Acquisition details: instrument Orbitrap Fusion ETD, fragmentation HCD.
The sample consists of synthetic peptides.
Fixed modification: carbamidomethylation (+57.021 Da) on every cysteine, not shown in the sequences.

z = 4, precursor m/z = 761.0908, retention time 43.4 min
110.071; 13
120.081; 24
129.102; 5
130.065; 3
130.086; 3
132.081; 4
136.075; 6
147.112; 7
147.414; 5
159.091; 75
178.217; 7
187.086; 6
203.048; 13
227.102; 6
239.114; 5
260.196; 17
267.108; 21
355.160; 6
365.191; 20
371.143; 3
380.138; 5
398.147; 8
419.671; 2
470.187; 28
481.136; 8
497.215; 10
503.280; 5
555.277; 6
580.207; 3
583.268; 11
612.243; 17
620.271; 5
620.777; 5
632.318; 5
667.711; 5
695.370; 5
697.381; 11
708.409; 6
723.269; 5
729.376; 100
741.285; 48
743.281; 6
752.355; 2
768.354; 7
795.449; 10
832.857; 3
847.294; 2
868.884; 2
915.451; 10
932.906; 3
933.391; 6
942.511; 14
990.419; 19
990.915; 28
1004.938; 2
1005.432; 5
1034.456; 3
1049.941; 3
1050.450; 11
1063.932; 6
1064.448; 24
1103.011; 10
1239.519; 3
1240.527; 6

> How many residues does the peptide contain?
It has 25 residues.

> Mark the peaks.
147.11 y1+ +K, 260.20 y2+ +I, 503.28 y4+ +QD, 632.32 y5+ +E, 729.38 y6+ +P, 365.19 y6++, 915.45 y7+ +W, 267.11 b2+ +HE, 398.15 b3+ +M, 497.22 b4+ +V, 612.24 b5+ +D, 741.29 b6+ +E, 371.14 b6++, 419.67 b7++ +P, 1034.46 b9+ +PV, 832.86 b14++, 932.91 b16++ +AE, 990.42 b17++ +D, 129.10 y1-H2O+, 130.09 y1-NH3+, 380.14 b3-H2O+, 723.27 b6-H2O+, 239.11 a2+, 227.10 internal EP, 355.16 internal PEQ, 470.19 internal PEQD, 583.27 internal PEQDI, 110.07 imm. H, 120.08 imm. F, 159.09 imm. W, 990.92 b17++ M+1

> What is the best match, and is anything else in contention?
{"HEMVDEPPVVCSHFAEDFWPEQDIK": 0.99}

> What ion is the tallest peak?
m/z 729.376 is labelled y6+, which refers to the last 6 residues (PEQDIK), charge 1+.